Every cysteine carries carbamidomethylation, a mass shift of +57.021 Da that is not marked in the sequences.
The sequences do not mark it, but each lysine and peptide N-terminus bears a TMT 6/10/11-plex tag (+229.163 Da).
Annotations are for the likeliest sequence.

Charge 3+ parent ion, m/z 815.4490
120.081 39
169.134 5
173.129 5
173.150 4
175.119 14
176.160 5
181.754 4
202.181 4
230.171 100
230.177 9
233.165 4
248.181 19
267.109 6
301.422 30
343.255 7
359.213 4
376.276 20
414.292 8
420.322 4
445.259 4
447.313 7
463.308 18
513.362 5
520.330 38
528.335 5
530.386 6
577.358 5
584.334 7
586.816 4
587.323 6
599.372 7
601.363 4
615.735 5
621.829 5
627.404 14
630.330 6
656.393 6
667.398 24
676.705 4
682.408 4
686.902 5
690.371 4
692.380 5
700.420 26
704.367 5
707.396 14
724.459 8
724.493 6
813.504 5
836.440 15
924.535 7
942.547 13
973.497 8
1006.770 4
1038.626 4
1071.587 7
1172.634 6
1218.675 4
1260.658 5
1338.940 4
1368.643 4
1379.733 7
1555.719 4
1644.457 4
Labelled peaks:
376.276,y1 +K
447.313,y2 +A
707.396,y4 +ME
836.440,y5 +E
973.497,y6 +H
528.335,b3 +GQL
599.372,b4 +A
700.420,b5 +T
813.504,b6 +L
942.547,b7 +E
1071.587,b8 +E
1172.634,b9 +T
690.371,y4-NH3
682.408,b5-H2O
924.535,b7-H2O
230.171,tag ion
Assignment: GQLATLEETVTVHEMEAK
Confidence in the match: probable
Formula: C100[13C]8H180N24[15N]2O35S | Monoisotopic mass: 2443.3034 Da | Mass error: +8.9 ppm | Explained intensity: 38% | Bonds covered: 12 of 17 | Source protein: Coiled-coil domain containing 170 (Ccdc170, D3YXL0) | Observed mass: 2443.325 Da | Stretches of unproven order: G1-L3, V10-V12, M15-E16

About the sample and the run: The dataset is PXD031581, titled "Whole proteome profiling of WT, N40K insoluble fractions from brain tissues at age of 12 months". This one is from Mus musculus. Sample conditions: run type: fraction series; material: hippocampus; time: 12 months of age; extract: RIPA-insoluble fraction (8 M urea, 2% SDS); tmt mix: wild type and N40K transgenic; fraction: 35. The peptides come from proteins digested with trypsin. How were the spectra acquired? On Q Exactive HF, using HCD.